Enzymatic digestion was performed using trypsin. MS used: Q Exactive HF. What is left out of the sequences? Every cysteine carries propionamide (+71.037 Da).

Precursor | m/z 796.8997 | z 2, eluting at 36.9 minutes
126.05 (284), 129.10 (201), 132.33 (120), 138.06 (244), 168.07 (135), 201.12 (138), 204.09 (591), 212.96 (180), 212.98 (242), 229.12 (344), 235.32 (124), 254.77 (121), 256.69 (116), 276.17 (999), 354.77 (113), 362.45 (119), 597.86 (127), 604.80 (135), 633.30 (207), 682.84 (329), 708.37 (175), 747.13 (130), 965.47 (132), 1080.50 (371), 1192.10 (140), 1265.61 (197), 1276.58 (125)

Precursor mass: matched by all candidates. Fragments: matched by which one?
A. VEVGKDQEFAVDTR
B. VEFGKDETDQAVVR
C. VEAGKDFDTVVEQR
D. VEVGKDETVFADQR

A - VEVGKDQEFAVDTR. Ion matches (b and y): 9 for A, 2 for B, 2 for C and 7 for D.

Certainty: near certain
Fragment ions:
  276.17 y(2) +TR
  708.37 y(6)
  965.47 y(8) +QE
  1080.50 y(9) +D
  604.80 y(10)^2 +K
  1265.61 y(11) +G
  633.30 y(11)^2
  682.84 y(12)^2 +V
  229.12 b(2) +VE
  201.12 a(2)